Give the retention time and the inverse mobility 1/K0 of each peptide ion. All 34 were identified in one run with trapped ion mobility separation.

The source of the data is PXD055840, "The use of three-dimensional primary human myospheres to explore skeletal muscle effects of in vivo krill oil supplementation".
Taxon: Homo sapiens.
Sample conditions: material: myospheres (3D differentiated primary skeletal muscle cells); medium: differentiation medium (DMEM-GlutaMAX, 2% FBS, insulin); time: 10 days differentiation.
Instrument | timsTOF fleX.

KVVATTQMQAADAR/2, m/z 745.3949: 9.6 min, 1/K0 0.981
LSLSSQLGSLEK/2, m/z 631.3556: 23.2 min, 1/K0 0.912
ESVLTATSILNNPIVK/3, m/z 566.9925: 36.0 min, 1/K0 0.856
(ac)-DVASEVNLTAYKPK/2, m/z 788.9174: 37.4 min, 1/K0 1.036
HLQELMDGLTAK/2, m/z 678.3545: 27.8 min, 1/K0 0.947
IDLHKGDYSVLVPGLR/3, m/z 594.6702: 29.2 min, 1/K0 0.893
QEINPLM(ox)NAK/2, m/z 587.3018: 15.8 min, 1/K0 0.901
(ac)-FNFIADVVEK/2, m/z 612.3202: 39.4 min, 1/K0 0.916
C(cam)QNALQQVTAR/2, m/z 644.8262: 16.5 min, 1/K0 0.899
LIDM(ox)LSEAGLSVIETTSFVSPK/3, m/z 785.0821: 41.5 min, 1/K0 1.053
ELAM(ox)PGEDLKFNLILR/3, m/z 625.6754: 34.3 min, 1/K0 0.863
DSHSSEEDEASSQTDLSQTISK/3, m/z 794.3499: 16.6 min, 1/K0 0.894
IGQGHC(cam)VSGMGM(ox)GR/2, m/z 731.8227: 7.9 min, 1/K0 0.981
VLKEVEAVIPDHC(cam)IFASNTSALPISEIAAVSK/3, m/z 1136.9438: 36.9 min, 1/K0 1.128
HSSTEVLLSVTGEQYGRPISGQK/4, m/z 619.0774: 24.5 min, 1/K0 0.860
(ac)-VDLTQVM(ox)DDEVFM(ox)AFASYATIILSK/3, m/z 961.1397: 42.2 min, 1/K0 1.163
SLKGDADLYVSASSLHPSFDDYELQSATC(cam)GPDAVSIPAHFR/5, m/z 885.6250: 33.7 min, 1/K0 1.091
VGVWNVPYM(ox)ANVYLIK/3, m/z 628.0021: 37.3 min, 1/K0 0.863
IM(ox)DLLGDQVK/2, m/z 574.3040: 23.7 min, 1/K0 0.876
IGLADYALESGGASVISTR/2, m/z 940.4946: 34.0 min, 1/K0 1.130
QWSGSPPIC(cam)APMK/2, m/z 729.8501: 24.4 min, 1/K0 0.964
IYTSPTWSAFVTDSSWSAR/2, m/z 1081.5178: 37.5 min, 1/K0 1.196
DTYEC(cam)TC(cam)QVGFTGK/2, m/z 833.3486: 19.4 min, 1/K0 1.016
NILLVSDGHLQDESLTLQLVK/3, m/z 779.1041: 36.0 min, 1/K0 1.004
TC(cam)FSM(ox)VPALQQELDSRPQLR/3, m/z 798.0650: 30.7 min, 1/K0 0.955
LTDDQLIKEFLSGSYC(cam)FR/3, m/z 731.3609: 41.9 min, 1/K0 0.962
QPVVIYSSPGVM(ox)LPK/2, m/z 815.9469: 29.4 min, 1/K0 1.045
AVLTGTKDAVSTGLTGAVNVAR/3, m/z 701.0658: 38.2 min, 1/K0 0.941
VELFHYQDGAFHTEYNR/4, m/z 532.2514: 25.3 min, 1/K0 0.863
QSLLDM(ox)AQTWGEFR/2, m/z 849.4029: 34.6 min, 1/K0 1.040
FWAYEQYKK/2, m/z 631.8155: 19.7 min, 1/K0 0.935
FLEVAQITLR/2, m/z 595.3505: 33.6 min, 1/K0 0.909
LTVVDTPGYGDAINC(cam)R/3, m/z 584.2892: 25.1 min, 1/K0 0.871
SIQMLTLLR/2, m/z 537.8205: 35.1 min, 1/K0 0.857